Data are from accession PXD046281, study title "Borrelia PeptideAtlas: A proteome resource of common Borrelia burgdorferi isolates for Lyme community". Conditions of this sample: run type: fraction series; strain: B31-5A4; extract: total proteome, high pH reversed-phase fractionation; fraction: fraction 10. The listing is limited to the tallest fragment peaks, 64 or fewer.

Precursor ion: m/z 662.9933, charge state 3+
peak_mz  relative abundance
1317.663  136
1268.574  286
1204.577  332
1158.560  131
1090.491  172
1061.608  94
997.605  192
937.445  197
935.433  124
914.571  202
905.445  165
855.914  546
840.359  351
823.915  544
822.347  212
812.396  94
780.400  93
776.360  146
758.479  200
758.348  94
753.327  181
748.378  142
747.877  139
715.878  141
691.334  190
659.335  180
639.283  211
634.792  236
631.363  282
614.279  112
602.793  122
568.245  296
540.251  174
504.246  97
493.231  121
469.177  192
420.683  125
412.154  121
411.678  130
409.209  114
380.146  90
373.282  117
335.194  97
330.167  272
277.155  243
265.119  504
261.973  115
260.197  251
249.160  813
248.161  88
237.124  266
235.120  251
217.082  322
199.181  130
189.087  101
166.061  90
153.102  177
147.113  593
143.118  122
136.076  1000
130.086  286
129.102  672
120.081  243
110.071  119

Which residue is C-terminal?
It is lysine (K).

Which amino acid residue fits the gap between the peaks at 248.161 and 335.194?
The two peaks differ by 87.033; this matches serine (S), residue mass 87.032.

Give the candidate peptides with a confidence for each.
IYSELIGNLC(cam)RDAM(ox)STK
Confidence: very high

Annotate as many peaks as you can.
147.113 y1; 248.161 y2; 335.194 y3; 1268.574 y11; 634.792 y11(2+); 691.334 y12(2+); 747.877 y13(2+); 812.396 y14(2+); 855.914 y15(2+); 937.445 y16(2+); 277.155 b2; 493.231 b4; 129.102 y1-H2O; 130.086 y1-NH3; 540.251 y9-H2O(2+); 1204.577 y11-CH4SO; 602.793 y11-CH4SO(2+); 1317.663 y12-CH4SO; 659.335 y12-CH4SO(2+); 715.878 y13-CH4SO(2+); 780.400 y14-CH4SO(2+); 823.915 y15-CH4SO(2+); 905.445 y16-CH4SO(2+); 249.160 a2; 330.167 int SEL; 380.146 int YSE; 136.076 Y immonium; 748.378 y13(2+) M+1

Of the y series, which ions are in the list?
y1, y2, y3, y11, y12, y13, y14, y15 and y16.